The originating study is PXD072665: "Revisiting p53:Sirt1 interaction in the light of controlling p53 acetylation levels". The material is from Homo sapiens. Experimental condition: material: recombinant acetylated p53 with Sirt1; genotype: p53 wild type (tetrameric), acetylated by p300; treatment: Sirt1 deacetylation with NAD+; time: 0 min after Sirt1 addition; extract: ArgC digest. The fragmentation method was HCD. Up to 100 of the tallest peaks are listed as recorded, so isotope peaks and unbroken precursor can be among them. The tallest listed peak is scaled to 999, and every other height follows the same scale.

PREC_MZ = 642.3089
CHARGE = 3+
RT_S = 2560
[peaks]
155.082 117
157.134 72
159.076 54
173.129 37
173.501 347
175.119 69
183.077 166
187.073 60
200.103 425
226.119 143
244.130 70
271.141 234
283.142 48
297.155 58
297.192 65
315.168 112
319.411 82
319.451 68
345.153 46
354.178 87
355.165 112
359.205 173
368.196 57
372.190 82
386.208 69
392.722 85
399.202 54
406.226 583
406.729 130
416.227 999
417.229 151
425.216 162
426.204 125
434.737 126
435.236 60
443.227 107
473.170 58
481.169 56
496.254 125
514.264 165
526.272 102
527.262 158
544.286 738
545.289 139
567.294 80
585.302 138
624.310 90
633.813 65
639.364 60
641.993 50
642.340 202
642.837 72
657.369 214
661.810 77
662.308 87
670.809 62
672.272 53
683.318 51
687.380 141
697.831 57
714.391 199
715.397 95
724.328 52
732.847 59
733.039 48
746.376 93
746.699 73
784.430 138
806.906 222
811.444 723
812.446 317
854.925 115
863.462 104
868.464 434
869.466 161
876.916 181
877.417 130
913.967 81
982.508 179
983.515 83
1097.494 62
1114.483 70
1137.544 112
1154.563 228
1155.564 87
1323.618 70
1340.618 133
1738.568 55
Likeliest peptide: AQATAAAGEGDNGPGLQGPSR
Match confidence: 0.99
Elemental formula: C77H125N27O31 | Mass error: +0.7 ppm | Matched intensity: 75% | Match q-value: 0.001 | Measured neutral mass: 1923.905 Da | Order not fixed by the main ion series: A1-Q2, G8-E9, G10-D11, P19-S20
Assignments:
* 155.082 = GP internal
* 159.076 = GE-CO internal
* 175.119 = y(1)
* 183.077 = b(2)-NH3
* 187.073 = GE internal
* 200.103 = b(2)
* 226.119 = ATA-H2O internal
* 244.130 = ATA internal
* 271.141 = b(3)
* 283.142 = QGP internal
* 315.168 = ATAA internal
* 354.178 = b(4)-H2O
* 355.165 = b(4)-NH3
* 359.205 = y(3)
* 372.190 = b(4)
* 399.202 = y(4)-NH3
* 406.226 = y(8)²⁺
* 406.729 = y(8)²⁺ 13C
* 416.227 = y(4)
* 417.229 = y(4) 13C
* 425.216 = b(5)-H2O
* 426.204 = b(5)-NH3
* 434.737 = y(9)²⁺
* 435.236 = y(9)²⁺ 13C
* 443.227 = b(5)
* 496.254 = b(6)-H2O
* 514.264 = b(6)
* 526.272 = y(5)-H2O
* 527.262 = y(5)-NH3
* 544.286 = y(5)
* 545.289 = y(5) 13C
* 567.294 = b(7)-H2O
* 585.302 = b(7)
* 624.310 = b(8)-H2O
* 639.364 = y(6)-H2O
* 657.369 = y(6)
* 661.810 = y(14)-H2O²⁺
* 662.308 = y(14)-NH3²⁺
* 670.809 = y(14)²⁺
* 714.391 = y(7)
* 715.397 = y(7) 13C
* 732.847 = y(16)-H2O²⁺
* 811.444 = y(8)
* 812.446 = y(8) 13C
* 868.464 = y(9)
* 869.466 = y(9) 13C
* 982.508 = y(10)
* 983.515 = y(10) 13C
* 1114.483 = b(13)
* 1137.544 = y(12)-NH3
* 1154.563 = y(12)
* 1155.564 = y(12) 13C
* 1340.618 = y(14)